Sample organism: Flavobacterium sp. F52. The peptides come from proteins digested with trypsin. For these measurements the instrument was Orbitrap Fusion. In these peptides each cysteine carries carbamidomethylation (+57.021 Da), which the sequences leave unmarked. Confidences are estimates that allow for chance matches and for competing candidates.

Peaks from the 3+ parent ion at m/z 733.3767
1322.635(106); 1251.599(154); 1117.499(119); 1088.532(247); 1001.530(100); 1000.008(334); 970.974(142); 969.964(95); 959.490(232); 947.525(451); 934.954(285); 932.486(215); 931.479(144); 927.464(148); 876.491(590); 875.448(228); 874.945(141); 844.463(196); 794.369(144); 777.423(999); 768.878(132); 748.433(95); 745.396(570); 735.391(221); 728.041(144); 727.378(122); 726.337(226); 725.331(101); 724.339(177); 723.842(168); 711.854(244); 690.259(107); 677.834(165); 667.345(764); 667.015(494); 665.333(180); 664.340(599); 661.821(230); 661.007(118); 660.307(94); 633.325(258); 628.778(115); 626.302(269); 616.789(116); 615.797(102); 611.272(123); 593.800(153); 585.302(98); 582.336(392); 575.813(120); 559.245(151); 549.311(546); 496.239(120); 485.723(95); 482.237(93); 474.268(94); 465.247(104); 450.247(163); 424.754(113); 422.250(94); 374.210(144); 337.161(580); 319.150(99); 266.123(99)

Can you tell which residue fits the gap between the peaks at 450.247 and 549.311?
The gap is 99.064, which matches valine (V), residue mass 99.068.

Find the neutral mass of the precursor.
In daltons, 2197.108, from (m/z − 1.00728) × 3.

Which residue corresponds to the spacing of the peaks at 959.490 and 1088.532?
The distance between the peaks is 129.042, which fits the residue mass of glutamate (E), 129.043.

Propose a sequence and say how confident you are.
1. AQHLVDIVAYEDVYHNAIK, probability 0.99

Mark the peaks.
582.336 = y5, 745.396 = y6, 844.463 = y7, 959.490 = y8, 1088.532 = y9, 1251.599 = y10, 626.302 = y10^2, 1322.635 = y11, 661.821 = y11^2, 874.945 = y15^2, 931.479 = y16^2, 1000.008 = y17^2, 667.015 = y17^3, 337.161 = b3, 450.247 = b4, 549.311 = b5, 664.340 = b6, 777.423 = b7, 876.491 = b8, 947.525 = b9, 474.268 = b9^2, 677.834 = b12^2, 969.964 = b17^2, 319.150 = b3-18, 422.250 = a4, 266.123 = internal-QH, 465.247 = internal-HLVD, 667.345 = y17^3 iso1, 875.448 = y15^2 iso1